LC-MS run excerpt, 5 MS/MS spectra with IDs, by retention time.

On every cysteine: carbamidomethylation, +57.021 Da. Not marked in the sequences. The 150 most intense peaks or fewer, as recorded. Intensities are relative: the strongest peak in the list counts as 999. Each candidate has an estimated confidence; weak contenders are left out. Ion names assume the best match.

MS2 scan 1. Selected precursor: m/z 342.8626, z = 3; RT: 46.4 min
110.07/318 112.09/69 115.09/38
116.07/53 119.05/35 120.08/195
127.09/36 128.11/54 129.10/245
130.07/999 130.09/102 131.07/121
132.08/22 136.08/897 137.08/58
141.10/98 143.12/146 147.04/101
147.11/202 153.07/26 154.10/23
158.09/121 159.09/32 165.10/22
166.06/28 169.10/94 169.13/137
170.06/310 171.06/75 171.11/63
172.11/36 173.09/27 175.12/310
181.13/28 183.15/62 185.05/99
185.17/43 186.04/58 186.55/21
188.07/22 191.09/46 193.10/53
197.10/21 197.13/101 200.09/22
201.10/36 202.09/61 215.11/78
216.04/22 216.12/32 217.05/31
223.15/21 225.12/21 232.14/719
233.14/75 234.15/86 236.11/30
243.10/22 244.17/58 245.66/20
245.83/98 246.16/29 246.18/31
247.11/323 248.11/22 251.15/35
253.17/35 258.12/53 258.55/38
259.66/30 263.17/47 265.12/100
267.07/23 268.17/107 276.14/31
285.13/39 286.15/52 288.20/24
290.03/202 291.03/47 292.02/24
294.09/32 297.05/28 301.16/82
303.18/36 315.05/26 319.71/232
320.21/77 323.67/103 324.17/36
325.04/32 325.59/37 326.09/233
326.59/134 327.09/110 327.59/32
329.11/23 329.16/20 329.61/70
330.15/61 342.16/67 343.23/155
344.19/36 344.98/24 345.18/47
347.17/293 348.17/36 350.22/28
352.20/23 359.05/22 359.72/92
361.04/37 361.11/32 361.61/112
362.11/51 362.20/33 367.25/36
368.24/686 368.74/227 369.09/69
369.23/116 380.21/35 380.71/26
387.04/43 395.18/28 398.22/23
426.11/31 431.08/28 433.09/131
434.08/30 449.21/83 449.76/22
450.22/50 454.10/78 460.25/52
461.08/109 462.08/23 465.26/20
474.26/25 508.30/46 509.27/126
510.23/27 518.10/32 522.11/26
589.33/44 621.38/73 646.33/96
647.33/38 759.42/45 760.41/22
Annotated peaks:
110.07,Imm-H
120.08,Imm-F
129.10,y1-H2O
130.09,y1-NH3
141.10,a2
147.11,y1
169.10,b2
173.09,y3-NH3 2+
234.15,y2
259.66,b5 2+
268.17,b3
323.67,y5 2+
324.17,y5 2+ M+1
344.19,y3-H2O
345.18,y3-NH3
362.20,y3
380.21,y6 2+
380.71,y6 2+ M+1
465.26,y8 2+
509.27,y4
646.33,y5
647.33,y5 M+1
759.42,y6
Assignment: PAVIHFQSK - strong

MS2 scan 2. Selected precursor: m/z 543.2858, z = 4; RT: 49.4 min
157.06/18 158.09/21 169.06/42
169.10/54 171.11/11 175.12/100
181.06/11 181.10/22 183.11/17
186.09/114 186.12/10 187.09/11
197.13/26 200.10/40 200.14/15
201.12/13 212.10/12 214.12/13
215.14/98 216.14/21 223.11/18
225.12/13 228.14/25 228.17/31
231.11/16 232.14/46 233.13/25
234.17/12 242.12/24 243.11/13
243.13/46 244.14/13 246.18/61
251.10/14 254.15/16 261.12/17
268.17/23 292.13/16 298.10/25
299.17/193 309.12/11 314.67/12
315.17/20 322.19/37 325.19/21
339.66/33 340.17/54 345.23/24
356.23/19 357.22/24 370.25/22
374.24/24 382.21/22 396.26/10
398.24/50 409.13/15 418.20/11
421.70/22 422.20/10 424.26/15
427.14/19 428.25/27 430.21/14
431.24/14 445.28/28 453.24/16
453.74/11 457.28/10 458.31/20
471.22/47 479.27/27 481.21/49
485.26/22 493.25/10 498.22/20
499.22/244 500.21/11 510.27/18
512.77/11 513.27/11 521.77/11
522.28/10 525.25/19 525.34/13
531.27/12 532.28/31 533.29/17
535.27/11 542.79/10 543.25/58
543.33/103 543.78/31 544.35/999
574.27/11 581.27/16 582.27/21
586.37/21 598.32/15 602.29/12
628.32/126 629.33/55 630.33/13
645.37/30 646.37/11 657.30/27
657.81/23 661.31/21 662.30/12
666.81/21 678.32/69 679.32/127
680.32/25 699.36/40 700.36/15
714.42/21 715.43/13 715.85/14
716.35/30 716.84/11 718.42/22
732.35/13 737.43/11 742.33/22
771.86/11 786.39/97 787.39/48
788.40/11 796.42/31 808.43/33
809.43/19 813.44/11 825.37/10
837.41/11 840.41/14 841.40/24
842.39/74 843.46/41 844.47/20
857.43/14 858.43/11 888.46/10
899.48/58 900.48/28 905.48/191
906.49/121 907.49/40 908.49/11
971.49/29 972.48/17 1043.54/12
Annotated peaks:
158.09,y1-NH3
175.12,y1
228.17,b2
396.26,b4
431.24,y3
453.24,y7 2+
453.74,y7 2+ M+1
512.77,y8-H2O 2+
513.27,y8-NH3 2+
521.77,y8 2+
522.28,y8 2+ M+1
532.28,y4
533.29,y4 M+1
645.37,y5
646.37,y5 M+1
657.30,y10-H2O 2+
657.81,y10-H2O 2+ M+1
715.85,y11 2+
716.35,y11 2+ M+1
737.43,b7
808.43,y6
888.46,y7-NH3
905.48,y7
906.49,y7 M+1
907.49,y7 M+2
908.49,y7 M+3
Assignment: VKPAVNQVECHPYLTQQR via the M+3 peak - strong

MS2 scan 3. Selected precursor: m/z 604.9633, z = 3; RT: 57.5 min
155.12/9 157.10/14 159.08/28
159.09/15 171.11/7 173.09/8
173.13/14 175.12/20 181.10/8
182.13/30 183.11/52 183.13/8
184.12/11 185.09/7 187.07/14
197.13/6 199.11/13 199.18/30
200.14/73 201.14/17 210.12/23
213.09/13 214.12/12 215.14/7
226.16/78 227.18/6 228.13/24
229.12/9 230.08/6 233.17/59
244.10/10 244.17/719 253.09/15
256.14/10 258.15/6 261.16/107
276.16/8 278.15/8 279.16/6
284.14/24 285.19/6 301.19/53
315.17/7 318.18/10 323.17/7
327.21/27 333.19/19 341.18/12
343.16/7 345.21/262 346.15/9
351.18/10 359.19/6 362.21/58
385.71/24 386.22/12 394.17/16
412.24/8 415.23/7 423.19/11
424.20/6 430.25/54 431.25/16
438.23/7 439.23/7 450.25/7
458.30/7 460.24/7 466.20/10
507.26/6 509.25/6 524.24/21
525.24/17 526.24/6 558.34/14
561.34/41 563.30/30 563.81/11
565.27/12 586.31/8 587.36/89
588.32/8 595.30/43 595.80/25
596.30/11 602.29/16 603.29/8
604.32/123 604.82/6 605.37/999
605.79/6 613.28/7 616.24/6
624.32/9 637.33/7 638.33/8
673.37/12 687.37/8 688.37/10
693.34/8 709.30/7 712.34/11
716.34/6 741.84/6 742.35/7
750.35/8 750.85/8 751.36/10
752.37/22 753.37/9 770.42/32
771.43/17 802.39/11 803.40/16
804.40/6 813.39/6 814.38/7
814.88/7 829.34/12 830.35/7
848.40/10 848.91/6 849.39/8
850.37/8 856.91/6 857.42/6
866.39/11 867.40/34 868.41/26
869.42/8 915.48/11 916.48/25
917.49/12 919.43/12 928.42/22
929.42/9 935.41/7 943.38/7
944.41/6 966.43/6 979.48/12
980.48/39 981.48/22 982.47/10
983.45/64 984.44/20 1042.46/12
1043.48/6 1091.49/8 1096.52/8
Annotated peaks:
157.10,b2
159.09,Imm-W
214.12,b3
333.19,y2
385.71,y6 2+
386.22,y6 2+ M+1
412.24,y3-H2O
430.25,y3
431.25,y3 M+1
450.25,b5
558.34,y4
565.27,b6
673.37,y5
712.34,b7
750.35,y12 2+
750.85,y12 2+ M+1
770.42,y6
771.43,y6 M+1
813.39,b8
848.40,y15-NH3 2+
856.91,y15 2+
857.42,y15 2+ M+1
928.42,b9
929.42,b9 M+1
1042.46,b10
Assignment: VGGVHDFTDNPDKPWK via the M+1 peak - strong

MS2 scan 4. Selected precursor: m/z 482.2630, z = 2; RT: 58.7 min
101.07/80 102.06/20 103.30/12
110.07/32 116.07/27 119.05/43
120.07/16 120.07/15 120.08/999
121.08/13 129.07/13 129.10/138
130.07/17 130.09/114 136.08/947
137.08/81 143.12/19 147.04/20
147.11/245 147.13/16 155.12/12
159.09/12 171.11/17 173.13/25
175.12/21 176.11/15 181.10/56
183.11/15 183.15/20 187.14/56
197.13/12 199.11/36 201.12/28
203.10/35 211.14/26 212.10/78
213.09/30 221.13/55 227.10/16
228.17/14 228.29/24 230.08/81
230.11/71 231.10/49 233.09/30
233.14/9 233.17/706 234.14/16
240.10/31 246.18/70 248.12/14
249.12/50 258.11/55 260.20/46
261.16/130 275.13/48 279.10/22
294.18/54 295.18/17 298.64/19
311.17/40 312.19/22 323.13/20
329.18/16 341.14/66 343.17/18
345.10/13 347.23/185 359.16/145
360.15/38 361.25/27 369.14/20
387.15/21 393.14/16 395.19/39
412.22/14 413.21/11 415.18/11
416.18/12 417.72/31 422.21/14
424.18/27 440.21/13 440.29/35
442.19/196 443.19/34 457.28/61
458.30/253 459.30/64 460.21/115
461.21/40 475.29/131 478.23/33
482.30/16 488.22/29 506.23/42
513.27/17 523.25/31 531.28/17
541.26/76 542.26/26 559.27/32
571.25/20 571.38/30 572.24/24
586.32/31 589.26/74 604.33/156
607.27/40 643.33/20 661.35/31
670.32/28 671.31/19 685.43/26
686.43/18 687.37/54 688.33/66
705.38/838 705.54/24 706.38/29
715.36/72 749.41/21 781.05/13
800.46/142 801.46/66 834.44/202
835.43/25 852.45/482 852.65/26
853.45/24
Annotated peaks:
129.10,y1-H2O
130.09,y1-NH3
136.08,Imm-Y
137.08,Imm-Y M+1
147.11,y1
260.20,y2
279.10,b2
294.18,int(IPT-H2O)
295.18,int(IPT-H2O) M+1
312.19,int(IPT)
361.25,y3
393.14,b3
440.21,int(N(deam)NIP)
440.29,y4-H2O
478.23,a4
488.22,b4-H2O
506.23,b4
571.38,y5
685.43,y6
686.43,y6 M+1
800.46,y7
801.46,y7 M+1
Assignment: YN(deam)NIPTIK - strong

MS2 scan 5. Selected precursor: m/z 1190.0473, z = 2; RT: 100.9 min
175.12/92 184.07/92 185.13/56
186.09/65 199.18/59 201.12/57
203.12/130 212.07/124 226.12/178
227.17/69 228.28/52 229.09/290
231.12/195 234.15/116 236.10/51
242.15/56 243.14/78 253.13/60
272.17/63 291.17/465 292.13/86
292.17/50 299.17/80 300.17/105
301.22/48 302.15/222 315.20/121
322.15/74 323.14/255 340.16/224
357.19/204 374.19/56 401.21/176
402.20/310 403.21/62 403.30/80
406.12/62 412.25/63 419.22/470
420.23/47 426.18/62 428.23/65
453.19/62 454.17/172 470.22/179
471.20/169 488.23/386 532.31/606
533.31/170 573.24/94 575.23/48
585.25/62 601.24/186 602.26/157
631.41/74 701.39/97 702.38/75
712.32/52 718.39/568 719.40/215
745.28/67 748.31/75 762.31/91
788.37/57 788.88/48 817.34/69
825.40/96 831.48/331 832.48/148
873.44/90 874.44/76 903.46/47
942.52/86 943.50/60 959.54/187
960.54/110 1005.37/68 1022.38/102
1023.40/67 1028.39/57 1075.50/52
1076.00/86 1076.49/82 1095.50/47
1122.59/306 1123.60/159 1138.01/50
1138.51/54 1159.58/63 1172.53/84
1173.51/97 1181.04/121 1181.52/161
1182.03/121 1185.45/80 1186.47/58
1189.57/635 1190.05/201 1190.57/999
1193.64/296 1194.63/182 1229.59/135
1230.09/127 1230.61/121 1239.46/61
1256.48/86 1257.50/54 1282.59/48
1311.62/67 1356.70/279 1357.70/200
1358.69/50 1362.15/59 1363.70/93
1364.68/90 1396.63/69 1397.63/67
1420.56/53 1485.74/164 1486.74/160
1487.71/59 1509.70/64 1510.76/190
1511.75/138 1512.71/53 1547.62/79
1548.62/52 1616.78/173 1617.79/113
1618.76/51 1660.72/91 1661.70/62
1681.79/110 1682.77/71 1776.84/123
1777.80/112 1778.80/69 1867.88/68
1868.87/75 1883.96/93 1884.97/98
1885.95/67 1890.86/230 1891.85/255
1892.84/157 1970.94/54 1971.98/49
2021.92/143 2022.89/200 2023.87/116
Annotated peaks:
186.09,int(QG)
212.07,b2-NH3
229.09,b2
234.15,y2
242.15,int(QL)
272.17,int(LW-CO)
291.17,y3
292.13,int(YQ)
292.17,y3 M+1
299.17,int(LQG)
300.17,int(LW)
340.16,b3-NH3
357.19,b3
374.19,int(NKM)
401.21,y4-H2O
402.20,y4-NH3
406.12,int(MNC)
419.22,y4
420.23,y4 M+1
428.23,int(QLW)
470.22,b4-H2O
471.20,b4-NH3
488.23,b4
532.31,y5
533.31,y5 M+1
585.25,b5-NH3
718.39,y6
719.40,y6 M+1
745.28,b6-NH3
762.31,b6
831.48,y7
832.48,y7 M+1
942.52,y8-NH3
959.54,y8
960.54,y8 M+1
1005.37,b8-NH3
1022.38,b8
1075.50,y17 2+
1076.00,y17 2+ M+1
1122.59,y9
1123.60,y9 M+1
1181.04,precursor-NH3 2+
1185.45,b9
1193.64,y10
1239.46,b10-NH3
1256.48,b10
1356.70,y11
1357.70,y11 M+1
1485.74,y12
1486.74,y12 M+1
1547.62,b12
1548.62,b12 M+1
1616.78,y13
1617.79,y13 M+1
1660.72,b13
1776.84,y14
1890.86,y15
1891.85,y15 M+1
1892.84,y15 M+2
2021.92,y16
Assignment: NNKMNCMEYAYQLWLQGSK via the M+1 peak - very strong

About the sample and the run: organism=Bombyx mori. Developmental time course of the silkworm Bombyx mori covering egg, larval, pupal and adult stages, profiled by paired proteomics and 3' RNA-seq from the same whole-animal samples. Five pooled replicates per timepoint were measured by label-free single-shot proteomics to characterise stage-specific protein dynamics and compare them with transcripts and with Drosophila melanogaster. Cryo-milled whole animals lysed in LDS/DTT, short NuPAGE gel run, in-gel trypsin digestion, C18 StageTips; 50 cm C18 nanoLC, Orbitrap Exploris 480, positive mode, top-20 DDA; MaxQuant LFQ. Sample details: material: whole animal; time: egg, freshly laid (white); stage: egg. The proteins were cleaved with trypsin. Fragmentation was carried out by HCD, with Orbitrap Exploris 480 as the instrument.